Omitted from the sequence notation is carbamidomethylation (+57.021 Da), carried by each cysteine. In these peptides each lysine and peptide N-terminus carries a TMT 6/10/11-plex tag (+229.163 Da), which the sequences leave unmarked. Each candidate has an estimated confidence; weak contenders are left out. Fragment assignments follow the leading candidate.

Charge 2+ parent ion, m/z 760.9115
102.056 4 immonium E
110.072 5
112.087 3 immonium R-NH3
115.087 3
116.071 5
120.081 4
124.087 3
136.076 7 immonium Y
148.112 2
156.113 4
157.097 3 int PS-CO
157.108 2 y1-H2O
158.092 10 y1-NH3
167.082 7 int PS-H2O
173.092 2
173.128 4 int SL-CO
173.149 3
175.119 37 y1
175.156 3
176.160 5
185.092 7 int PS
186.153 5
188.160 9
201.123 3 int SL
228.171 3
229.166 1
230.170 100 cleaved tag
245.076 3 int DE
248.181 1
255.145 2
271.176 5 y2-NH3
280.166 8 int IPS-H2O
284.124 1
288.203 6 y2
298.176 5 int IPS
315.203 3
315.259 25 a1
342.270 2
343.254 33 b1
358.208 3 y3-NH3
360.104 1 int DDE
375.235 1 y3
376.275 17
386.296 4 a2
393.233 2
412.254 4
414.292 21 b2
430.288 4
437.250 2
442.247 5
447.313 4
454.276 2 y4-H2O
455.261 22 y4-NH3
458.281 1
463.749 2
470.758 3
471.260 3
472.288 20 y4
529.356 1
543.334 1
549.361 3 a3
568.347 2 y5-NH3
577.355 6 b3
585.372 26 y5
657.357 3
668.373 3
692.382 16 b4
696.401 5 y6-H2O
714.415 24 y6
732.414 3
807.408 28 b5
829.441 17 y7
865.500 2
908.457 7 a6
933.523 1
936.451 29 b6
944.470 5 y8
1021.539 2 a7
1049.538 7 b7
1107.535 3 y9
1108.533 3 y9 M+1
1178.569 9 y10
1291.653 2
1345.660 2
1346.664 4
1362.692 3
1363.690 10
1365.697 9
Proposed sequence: LAYDDEIPSLR 99%
Modified residues: only the fixed ones; Calculated monoisotopic mass: 1519.8085 Da; Error: -0.0 ppm; Matched intensity: 77%; Cleavages seen: 10 of 10; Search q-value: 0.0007; Taxon: Mus musculus

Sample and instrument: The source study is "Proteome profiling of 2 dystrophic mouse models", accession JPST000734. The sample derives from Mus musculus. The sample: strain: C57BL/6 background; material: tibialis anterior muscle; health: mixed: healthy and Duchenne muscular dystrophy models; time: 80 weeks of age; multiplexed genotypes: wild type, mdx, mdx52 (3 mice each); fraction: IEF fraction 19. Enzyme: trypsin. Measured on Q Exactive (HCD).